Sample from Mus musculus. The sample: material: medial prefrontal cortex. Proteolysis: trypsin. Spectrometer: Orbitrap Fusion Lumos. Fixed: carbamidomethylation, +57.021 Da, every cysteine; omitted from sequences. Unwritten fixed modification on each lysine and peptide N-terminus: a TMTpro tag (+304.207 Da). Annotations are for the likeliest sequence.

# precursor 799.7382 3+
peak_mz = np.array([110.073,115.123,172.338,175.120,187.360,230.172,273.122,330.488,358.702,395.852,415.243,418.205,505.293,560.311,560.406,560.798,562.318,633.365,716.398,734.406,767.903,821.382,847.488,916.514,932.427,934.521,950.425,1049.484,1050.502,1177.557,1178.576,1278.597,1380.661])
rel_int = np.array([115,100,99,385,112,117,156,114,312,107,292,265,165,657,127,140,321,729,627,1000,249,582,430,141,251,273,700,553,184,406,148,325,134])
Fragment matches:
  175.120 y_1
  418.205 y_4
  821.382 y_8
  950.425 y_9
  1049.484 y_10
  1177.557 y_12
  1278.597 y_13
  505.293 b_2
  562.318 b_3
  633.365 b_4
  734.406 b_5
  847.488 b_6
  934.521 b_7
  273.122 y_2-NH3
  716.398 b_5-H2O
  916.514 b_7-H2O
Peptide matches:
1) AEGATLSNATGAVESTSQAGDR - almost certain, 99%
Precursor error: +7.8 ppm; Share of listed intensity explained: 68%; Bonds covered: 13 of 21; Precursor neutral mass: 2396.193 Da; Stretches of unproven order: A1-E2, N8-A9, G11-A12, S15-Q18, A19-D21